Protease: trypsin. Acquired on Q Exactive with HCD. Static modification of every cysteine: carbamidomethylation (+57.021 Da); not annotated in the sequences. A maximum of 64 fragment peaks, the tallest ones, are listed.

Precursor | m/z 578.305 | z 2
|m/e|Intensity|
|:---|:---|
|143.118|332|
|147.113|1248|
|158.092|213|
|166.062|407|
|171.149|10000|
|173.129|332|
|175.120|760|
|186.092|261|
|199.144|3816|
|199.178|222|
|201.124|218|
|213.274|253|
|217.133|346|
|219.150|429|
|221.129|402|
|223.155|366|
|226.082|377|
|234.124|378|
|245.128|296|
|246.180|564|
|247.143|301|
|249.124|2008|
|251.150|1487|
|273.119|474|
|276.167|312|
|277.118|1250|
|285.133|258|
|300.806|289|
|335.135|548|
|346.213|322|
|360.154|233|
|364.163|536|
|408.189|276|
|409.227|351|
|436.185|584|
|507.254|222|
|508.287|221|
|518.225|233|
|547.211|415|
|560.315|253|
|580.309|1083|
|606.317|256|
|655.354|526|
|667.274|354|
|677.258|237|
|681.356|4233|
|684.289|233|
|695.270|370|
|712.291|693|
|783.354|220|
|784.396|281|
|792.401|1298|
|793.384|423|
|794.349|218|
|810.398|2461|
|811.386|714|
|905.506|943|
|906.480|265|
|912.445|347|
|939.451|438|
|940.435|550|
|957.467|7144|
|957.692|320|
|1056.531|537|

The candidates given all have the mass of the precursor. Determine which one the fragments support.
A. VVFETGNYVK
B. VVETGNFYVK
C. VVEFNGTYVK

Option A. Ion matches (b and y): 9 for A, 5 for B and 6 for C.

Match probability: 99%
Peak annotations: y1 = 147.113 | y2 = 246.180 | y5 = 580.309 | y6 = 681.356 | y7 = 810.398 | y8 = 957.467 | y9 = 1056.531 | b2 = 199.144 | b3 = 346.213 | y8-H2O = 939.451 | y8-NH3 = 940.435 | a2 = 171.149 | internal VF-CO = 219.150 | internal VF = 247.143 | internal FE-CO = 249.124 | internal TGN = 273.119 | internal FE = 277.118 | internal GNY = 335.135 | internal TGNY = 436.185